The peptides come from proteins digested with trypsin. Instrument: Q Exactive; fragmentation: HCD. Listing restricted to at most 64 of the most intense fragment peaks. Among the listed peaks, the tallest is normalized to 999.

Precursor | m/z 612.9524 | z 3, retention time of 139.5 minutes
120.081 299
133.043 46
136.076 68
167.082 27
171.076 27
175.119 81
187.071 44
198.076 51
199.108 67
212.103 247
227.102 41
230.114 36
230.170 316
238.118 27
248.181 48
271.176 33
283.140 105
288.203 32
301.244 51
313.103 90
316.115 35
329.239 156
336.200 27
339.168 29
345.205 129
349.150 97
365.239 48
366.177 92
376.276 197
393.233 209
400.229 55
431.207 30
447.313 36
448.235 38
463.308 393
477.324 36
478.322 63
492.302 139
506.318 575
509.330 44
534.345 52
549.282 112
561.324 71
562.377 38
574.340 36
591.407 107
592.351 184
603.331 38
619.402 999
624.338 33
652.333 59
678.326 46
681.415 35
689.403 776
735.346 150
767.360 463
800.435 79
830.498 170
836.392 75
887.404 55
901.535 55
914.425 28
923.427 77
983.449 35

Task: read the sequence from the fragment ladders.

A precursor at m/z 612.9524 with charge 3+ means a neutral mass of 1835.835 Da.

Starting from water plus a proton (19.018), the y series reads from the C-terminus:
y1 175.119: +156.101 = R
y2 288.203: +113.084 = L/I
y3 448.235: +160.032 = C(+57.02)
y4 549.282: +101.047 = T
y5 678.326: +129.044 = E
y6 735.346: +57.020 = G
y7 836.392: +101.046 = T
y8 923.427: +87.035 = S
The last y ion falls 913.42 short of MH+, which corresponds to residues left unassigned

The b ladder begins at 1.007 (a proton) and is read from the N-terminus:
b1 329.239: +328.232 = V with the terminal +229.16
b2 492.302: +163.063 = Y
b3 652.333: +160.031 = C(+57.02)
b4 767.360: +115.027 = D
b5 914.425: +147.065 = F

Assigned peptide (tmt)-VYC(cam)DFSTGETC(cam)IR, theoretical mass 1835.839 Da. Note that the steps do not separate L from I.

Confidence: 0.99
Annotated peaks: y1 +R (175.119), y2 +I (288.203), y3 +C(cam) (448.235), y4 +T (549.282), y5 +E (678.326), y6 +G (735.346), y7 +T (836.392), y8 +S (923.427), b1 +(tmt)-V (329.239), b2 +Y (492.302), b3 +C(cam) (652.333), b4 +D (767.360), b5 +F (914.425), y2-NH3 (271.176), y3-NH3 (431.207), b6-H2O (983.449), a1 (301.244), a3 (624.338), Imm-F (120.081), Imm-C(cam) (133.043), Imm-Y (136.076), whole tag (230.170)